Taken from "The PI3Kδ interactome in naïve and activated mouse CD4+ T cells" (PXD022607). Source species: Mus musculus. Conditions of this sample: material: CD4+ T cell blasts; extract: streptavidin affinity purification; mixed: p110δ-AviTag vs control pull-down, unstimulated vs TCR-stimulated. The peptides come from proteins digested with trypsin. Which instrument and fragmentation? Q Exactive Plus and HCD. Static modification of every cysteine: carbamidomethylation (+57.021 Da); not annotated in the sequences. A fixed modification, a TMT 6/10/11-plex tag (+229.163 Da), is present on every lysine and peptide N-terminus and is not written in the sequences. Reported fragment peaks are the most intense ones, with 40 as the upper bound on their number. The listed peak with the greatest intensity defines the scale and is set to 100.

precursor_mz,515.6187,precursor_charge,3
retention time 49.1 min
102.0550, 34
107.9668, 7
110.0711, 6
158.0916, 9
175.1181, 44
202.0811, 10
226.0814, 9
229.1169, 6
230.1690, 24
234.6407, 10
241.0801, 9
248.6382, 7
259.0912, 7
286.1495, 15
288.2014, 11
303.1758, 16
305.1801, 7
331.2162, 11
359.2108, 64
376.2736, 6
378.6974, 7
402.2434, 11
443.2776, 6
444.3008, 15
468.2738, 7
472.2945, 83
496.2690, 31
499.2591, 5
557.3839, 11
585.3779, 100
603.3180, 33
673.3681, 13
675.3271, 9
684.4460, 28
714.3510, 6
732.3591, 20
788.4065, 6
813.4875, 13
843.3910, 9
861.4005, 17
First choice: EILVEESNVQR (almost certain, 99%)
PTMs: only the fixed ones; Elemental formula: C63[13C]4H114N17[15N]O23; Calculated mass: 1543.8409 Da; Precursor error: -4.3 ppm; Backbone bonds with an ion: 9 of 10; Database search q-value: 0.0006; Organism: Mus musculus; Order taken from the database: S7-N8
Fragment matches: 175.1181 y1 +R, 303.1758 y2 +Q, 402.2434 y3 +V, 603.3180 y5 +SN, 732.3591 y6 +E, 861.4005 y7 +E, 359.2108 b1 +E, 472.2945 b2 +I, 585.3779 b3 +L, 684.4460 b4 +V, 813.4875 b5 +E, 158.0916 y1-NH3, 286.1495 y2-NH3, 499.2591 y4-NH3, 714.3510 y6-H2O, 843.3910 y7-H2O, 331.2162 a1, 444.3008 a2, 557.3839 a3, 202.0811 internal SN, 229.1169 internal VE, 241.0801 internal EE-H2O, 259.0912 internal EE, 102.0550 immonium E, 230.1690 whole tag